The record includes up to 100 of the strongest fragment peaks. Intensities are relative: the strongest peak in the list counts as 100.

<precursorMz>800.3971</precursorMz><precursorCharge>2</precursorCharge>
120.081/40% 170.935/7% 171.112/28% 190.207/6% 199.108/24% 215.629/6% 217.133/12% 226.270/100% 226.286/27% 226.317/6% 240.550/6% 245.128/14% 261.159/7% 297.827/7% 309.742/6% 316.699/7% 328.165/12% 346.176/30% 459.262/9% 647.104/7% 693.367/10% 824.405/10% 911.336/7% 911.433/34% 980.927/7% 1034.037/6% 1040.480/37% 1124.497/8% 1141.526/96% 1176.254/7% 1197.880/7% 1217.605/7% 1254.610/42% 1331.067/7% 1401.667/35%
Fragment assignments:
693.37: y(5)
824.41: y(6)
911.43: y(7)
1040.48: y(8)
1141.53: y(9)
1254.61: y(10)
1401.67: y(11)
199.11: b(2)
346.18: b(3)
459.26: b(4)
1124.50: y(9)-NH3
328.17: b(3)-H2O
171.11: a(2)
217.13: internal PF-CO
245.13: internal PF
261.16: internal FL
120.08: F immonium
Putative peptide: TPFLTESMYQNLR
Certainty: very high, 99%
Modified residues: none | Monoisotopic mass: 1598.7763 Da | Share of listed intensity explained: 66% | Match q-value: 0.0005 | Protein's organism: Chlamydomonas reinhardtii | Order not fixed by the main ion series: T1-P2, Y9-R13

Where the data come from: The study covers Synechocystis sp. PCC 6803 and Chlamydomonas reinhardtii. Sample conditions: extract: co-immunoprecipitation eluate, in-gel trypsin digest. Digestion protease: trypsin. Fragmentation: HCD.